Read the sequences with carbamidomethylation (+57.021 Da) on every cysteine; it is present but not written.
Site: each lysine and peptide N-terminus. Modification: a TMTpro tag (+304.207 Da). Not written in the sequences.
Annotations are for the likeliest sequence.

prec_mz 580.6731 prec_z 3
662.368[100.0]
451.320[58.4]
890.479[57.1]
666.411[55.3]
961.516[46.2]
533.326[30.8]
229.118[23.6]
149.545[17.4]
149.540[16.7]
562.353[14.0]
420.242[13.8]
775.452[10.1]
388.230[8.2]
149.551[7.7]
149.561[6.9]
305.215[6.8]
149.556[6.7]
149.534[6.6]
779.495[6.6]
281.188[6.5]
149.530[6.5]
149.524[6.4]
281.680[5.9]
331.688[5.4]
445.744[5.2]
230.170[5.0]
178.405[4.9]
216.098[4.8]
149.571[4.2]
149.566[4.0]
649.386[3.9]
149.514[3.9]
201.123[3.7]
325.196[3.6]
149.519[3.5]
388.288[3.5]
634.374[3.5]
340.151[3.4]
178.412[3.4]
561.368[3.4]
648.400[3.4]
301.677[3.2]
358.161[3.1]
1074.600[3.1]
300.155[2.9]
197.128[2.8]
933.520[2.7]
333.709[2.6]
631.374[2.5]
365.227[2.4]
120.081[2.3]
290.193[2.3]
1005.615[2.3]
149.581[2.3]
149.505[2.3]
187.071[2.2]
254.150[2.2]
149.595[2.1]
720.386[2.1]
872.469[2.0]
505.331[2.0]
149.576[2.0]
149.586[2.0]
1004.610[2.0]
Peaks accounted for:
451.320 y(1) +K
290.193 y(2)^2 +Q
666.411 y(3) +S
333.709 y(3)^2
779.495 y(4) +L
420.242 b(1) +D
533.326 b(2) +I
662.368 b(3) +E
775.452 b(4) +I
890.479 b(5) +D
961.516 b(6) +A
1074.600 b(7) +L
561.368 y(2)-H2O
562.353 y(2)-NH3
281.680 y(2)-NH3^2
648.400 y(3)-H2O
649.386 y(3)-NH3
325.196 y(3)-NH3^2
872.469 b(5)-H2O
505.331 a(2)
634.374 a(3)
933.520 a(6)
187.071 internal DA
201.123 internal LS
216.098 internal SQ
229.118 internal ID
300.155 internal IDA
340.151 internal EID-H2O
358.161 internal EID
305.215 cleaved tag
Putative peptide: DIEIDALSQK (firm)
Precursor error: +0.7 ppm
Intensity explained: 74%
Bond coverage: 9 of 9
From protein: Thyroid receptor-interacting protein 11 (TRIP11, Q15643)
Taxon: Homo sapiens

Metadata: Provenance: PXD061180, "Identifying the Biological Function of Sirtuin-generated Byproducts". Sample source (organism): Homo sapiens. Sample conditions: strain: HCT116; material: cell lysate; extract: soluble fraction after 48-58 °C heat gradient; multiplexed treatments: water control, O-acetyl-ADP-ribose, ADP-ribose, nicotinamide, NAD, AMP (1 mM each). The digestion used trypsin. Spectra were recorded on Orbitrap Fusion Lumos using HCD fragmentation.